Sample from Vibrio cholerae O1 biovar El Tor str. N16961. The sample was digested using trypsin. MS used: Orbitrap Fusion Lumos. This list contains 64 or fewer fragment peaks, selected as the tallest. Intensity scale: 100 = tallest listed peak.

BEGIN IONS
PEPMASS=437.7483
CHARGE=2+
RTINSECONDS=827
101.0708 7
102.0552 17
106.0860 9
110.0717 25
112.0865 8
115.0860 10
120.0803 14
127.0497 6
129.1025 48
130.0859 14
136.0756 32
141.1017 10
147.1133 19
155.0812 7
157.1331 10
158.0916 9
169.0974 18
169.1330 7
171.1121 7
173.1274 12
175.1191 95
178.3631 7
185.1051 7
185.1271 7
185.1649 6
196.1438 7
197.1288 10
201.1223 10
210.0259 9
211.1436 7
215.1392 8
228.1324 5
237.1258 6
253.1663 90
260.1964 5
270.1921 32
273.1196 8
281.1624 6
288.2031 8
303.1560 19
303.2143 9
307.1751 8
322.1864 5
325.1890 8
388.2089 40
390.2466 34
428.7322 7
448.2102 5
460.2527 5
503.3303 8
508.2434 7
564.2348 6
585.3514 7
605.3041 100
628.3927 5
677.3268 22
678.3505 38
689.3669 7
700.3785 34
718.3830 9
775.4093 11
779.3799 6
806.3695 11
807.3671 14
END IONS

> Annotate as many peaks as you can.
175.12 [y1] | 605.30 [y5] | 303.16 [y5 2+] | 270.19 [b2] | 585.35 [b5] | 700.38 [b6] | 158.09 [y1-NH3] | 273.12 [y2-NH3] | 253.17 [b2-NH3] | 112.09 [imm R-NH3] | 120.08 [imm F]

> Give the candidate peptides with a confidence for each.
{"LRPAFDR": "85%", "another sequence or form": "15%"}